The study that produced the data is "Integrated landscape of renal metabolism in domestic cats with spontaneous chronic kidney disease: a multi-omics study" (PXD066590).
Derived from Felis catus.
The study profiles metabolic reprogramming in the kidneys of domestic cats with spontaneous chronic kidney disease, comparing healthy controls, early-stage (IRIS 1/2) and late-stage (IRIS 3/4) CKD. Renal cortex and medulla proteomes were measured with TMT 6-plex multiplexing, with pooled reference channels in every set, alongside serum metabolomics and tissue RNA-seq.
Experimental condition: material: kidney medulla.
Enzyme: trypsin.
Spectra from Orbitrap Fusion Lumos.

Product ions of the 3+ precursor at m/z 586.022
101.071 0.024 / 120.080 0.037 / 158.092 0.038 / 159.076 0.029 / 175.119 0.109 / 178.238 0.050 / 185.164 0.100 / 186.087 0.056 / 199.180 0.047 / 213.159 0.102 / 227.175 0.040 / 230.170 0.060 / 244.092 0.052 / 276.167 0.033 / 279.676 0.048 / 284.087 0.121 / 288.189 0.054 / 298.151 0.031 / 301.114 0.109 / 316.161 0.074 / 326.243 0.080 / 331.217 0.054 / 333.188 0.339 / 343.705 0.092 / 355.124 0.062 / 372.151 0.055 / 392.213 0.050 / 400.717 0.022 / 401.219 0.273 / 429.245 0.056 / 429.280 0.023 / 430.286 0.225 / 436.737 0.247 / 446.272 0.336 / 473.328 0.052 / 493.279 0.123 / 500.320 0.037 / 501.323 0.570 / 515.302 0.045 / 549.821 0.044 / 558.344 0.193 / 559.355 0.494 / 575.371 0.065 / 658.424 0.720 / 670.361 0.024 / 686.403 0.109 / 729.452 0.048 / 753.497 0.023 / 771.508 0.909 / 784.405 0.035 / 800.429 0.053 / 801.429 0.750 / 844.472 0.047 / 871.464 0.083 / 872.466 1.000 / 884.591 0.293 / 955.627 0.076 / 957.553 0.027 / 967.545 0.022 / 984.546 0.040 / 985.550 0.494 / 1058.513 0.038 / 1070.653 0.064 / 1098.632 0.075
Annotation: {"101.071": "imm. Q", "158.092": "y1-17", "159.076": "internal-GT", "175.119": "y1", "185.164": "internal-IV-28", "186.087": "internal-GQ", "199.180": "internal-II-28", "213.159": "internal-IV", "227.175": "internal-II", "230.170": "whole tag", "244.092": "internal-QD", "276.167": "y2", "301.114": "internal-GQD", "316.161": "y3-17", "326.243": "internal-IIV", "331.217": "b1", "333.188": "y3", "372.151": "internal-AGQD", "429.245": "y4-17", "430.286": "b2", "446.272": "y4", "473.328": "a3", "501.323": "b3", "558.344": "b4", "559.355": "y5", "658.424": "y6", "686.403": "b5", "753.497": "y7-18", "771.508": "y7", "784.405": "b6-17", "801.429": "b6", "844.472": "a7", "872.466": "b7", "884.591": "y8", "955.627": "y9", "957.553": "a8", "967.545": "b8-18", "985.550": "b8", "1070.653": "y10", "1098.632": "b9"}
Putative peptide: (+229.16)-TVAGQDAIIVLLGTR
Certainty: 0.99
Could also be: nothing close
Mods: a TMT 6/10/11-plex tag on the N-terminus
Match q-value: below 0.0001
Protein's organism: Felis catus